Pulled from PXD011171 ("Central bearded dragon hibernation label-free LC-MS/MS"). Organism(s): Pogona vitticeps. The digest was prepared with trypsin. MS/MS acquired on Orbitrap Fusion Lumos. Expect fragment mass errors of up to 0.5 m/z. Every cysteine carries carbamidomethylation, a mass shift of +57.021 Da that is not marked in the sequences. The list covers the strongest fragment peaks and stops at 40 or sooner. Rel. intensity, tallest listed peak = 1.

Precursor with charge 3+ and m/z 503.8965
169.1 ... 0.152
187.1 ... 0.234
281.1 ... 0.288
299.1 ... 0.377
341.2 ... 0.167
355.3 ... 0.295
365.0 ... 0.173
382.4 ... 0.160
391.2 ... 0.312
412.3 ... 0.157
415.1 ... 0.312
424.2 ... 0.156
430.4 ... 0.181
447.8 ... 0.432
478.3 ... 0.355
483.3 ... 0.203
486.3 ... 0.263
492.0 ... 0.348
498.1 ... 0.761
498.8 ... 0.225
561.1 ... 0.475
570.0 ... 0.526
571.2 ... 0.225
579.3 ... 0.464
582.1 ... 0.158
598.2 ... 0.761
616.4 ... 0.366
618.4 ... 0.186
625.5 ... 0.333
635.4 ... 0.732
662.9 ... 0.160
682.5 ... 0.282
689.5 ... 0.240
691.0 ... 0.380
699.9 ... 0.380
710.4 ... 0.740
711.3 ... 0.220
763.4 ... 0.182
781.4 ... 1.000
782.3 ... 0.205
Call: QGGEEDIAMTHGHK
How sure: 99%
Modifications: none | Chemical formula: C61H96N20O23S | Theoretical neutral mass: 1508.6678 Da | Error: -0.1 ppm | Share of listed intensity explained: 58% | Bond coverage: 8 of 13 | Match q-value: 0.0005 | Observed mass: 1508.668 Da
Fragment matches:
169.1 ... 0.152 "b2-NH3"
187.1 ... 0.234 "unassigned"
281.1 ... 0.288 "unassigned"
299.1 ... 0.377 "y8³⁺"
341.2 ... 0.167 "y3"
355.3 ... 0.295 "unassigned"
365.0 ... 0.173 "unassigned"
382.4 ... 0.160 "y7-H2O²⁺"
391.2 ... 0.312 "y7²⁺"
412.3 ... 0.157 "unassigned"
415.1 ... 0.312 "unassigned"
424.2 ... 0.156 "unassigned"
430.4 ... 0.181 "unassigned"
447.8 ... 0.432 "y8²⁺"
478.3 ... 0.355 "y4"
483.3 ... 0.203 "b5-H2O"
486.3 ... 0.263 "unassigned"
492.0 ... 0.348 "unassigned"
498.1 ... 0.761 "precursor-H2O³⁺"
498.8 ... 0.225 "unassigned"
561.1 ... 0.475 "unassigned"
570.0 ... 0.526 "y10²⁺"
571.2 ... 0.225 "unassigned"
579.3 ... 0.464 "y5"
582.1 ... 0.158 "unassigned"
598.2 ... 0.761 "b6-H2O"
616.4 ... 0.366 "b6"
618.4 ... 0.186 "unassigned"
625.5 ... 0.333 "unassigned"
635.4 ... 0.732 "unassigned"
662.9 ... 0.160 "y12²⁺"
682.5 ... 0.282 "b13²⁺ or y13-H2O²⁺"
689.5 ... 0.240 "unassigned"
691.0 ... 0.380 "unassigned"
699.9 ... 0.380 "unassigned"
710.4 ... 0.740 "y6"
711.3 ... 0.220 "y6 13C"
763.4 ... 0.182 "y7-H2O"
781.4 ... 1.000 "y7"
782.3 ... 0.205 "y7 13C"